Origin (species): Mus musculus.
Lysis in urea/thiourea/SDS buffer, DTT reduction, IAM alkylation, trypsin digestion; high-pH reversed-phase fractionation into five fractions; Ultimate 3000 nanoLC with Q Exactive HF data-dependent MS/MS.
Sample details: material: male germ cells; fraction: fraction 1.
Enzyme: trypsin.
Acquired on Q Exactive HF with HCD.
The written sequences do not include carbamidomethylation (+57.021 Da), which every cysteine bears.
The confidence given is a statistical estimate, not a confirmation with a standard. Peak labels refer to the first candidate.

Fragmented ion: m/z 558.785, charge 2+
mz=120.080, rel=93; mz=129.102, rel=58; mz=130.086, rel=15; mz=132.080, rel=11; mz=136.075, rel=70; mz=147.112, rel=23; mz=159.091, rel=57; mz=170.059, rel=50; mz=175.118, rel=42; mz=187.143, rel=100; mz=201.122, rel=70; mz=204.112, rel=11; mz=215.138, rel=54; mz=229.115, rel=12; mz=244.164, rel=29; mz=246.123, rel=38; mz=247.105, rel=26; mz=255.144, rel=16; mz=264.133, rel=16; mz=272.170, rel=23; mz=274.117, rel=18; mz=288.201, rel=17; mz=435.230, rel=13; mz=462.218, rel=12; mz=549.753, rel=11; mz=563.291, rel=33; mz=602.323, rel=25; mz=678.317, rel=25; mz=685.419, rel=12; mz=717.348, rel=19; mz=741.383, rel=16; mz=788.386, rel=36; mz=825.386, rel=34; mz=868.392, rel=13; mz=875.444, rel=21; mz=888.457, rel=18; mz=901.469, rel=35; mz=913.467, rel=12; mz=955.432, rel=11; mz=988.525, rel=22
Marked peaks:
147.11	y1
462.22	y4
129.10	y1-H2O
130.09	y1-NH3
201.12	y2-NH3
913.47	y8-NH3
159.09	immonium W
Shortlist: {"WQQLVDEAK": 0.90}
Molecular formula: C50H77N13O16 | Monoisotopic mass: 1115.5611 Da | Share of listed intensity explained: 20% | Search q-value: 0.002 | From protein: Kinetochore-associated protein 1 (Kntc1, Q8C3Y4) | Residues: 452-460 | Taxon: Mus musculus